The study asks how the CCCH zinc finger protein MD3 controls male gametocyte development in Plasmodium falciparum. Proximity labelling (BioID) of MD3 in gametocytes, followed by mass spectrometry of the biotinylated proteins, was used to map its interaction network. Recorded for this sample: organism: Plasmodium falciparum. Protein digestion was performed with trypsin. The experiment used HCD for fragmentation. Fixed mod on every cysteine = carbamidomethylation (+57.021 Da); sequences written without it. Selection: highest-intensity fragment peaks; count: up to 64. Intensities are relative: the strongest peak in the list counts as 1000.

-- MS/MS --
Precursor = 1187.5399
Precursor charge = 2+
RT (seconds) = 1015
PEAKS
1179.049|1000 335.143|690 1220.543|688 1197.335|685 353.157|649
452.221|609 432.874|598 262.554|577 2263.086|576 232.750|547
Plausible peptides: {"QSHVTNSATEVAAQENNSTEEK": 0.60}
Neutral mass: 2373.065 Da
Annotated peaks: 335.143 -> b3-H2O, 353.157 -> b3, 452.221 -> b4, 1179.049 -> prec-NH3^2+, 1220.543 -> y11